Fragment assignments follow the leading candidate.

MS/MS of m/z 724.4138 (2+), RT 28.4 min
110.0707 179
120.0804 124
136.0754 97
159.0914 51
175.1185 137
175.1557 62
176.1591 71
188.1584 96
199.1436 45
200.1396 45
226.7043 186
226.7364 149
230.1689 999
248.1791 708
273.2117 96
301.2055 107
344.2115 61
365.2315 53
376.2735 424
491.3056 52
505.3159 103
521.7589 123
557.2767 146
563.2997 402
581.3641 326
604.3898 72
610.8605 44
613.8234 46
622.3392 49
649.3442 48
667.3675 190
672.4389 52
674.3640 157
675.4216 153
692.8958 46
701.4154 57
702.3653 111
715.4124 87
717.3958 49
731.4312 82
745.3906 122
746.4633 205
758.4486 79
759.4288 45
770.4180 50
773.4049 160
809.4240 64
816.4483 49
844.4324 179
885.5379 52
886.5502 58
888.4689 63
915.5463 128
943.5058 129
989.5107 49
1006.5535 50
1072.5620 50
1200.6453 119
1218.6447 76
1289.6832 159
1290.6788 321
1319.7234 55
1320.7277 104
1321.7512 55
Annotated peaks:
230.17 intact tag
344.21 b2
365.23 y5-NH3(2+)
376.27 y1
505.32 y2
604.39 y3
674.36 a6
675.42 y4
702.37 b6
715.41 precursor-H2O(2+)
746.46 y5
773.40 b7
816.45 a8
844.43 b8
915.55 y7-NH3
943.51 b9
1072.56 b10
Candidate: [+229.1629]-GGGDSVAAVEK[+229.1629]
Probability: 90%
Molecular formula: C56[13C]8H108N14[15N]2O21; Theoretical neutral mass: 1446.8084 Da; Precursor mass error: +3.2 ppm; Measured neutral mass: 1446.813 Da; Termini: one end was not made by the enzyme; Residues the ladder does not order: G1-G2, G3-V6

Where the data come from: Biological source: Arabidopsis thaliana. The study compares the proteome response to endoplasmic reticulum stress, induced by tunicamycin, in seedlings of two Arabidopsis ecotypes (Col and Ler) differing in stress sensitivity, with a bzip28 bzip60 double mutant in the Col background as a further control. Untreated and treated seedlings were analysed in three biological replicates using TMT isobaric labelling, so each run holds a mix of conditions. Sample details: material: whole seedlings. Proteins were cut into peptides with trypsin. Instrument: Q Exactive (fragmentation by HCD).